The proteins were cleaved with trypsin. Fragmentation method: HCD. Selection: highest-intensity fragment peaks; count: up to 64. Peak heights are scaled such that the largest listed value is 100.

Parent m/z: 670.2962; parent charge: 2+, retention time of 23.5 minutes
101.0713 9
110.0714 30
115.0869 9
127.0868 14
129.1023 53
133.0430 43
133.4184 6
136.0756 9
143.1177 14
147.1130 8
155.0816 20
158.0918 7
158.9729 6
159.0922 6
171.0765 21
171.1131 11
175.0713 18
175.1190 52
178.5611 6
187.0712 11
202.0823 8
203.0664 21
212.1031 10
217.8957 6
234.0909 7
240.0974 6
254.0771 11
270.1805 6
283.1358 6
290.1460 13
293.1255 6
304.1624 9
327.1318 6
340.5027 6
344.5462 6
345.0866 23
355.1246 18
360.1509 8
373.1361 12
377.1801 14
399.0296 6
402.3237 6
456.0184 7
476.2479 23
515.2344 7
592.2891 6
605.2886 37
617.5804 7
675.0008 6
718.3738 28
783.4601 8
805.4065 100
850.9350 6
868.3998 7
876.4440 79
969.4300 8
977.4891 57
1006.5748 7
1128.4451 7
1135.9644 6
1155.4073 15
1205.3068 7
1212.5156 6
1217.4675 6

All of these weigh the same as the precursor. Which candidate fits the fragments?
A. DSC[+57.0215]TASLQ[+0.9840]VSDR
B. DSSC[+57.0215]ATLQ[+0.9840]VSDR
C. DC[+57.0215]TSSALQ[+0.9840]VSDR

A, sequence DSC[+57.0215]TASLQ[+0.9840]VSDR. Matched b and y ions per candidate: 10 for A, 7 for B and 7 for C.

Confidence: 0.99
Fragment assignments:
805.4065 y7
876.4440 y8
977.4891 y9
175.1190 y1
133.0430 imm. C(cam)
605.2886 y5
718.3738 y6
345.0866 b3-H2O
476.2479 y4
203.0664 b2
175.0713 a2
377.1801 y3
290.1460 y2
360.1509 y3-NH3
158.0918 y1-NH3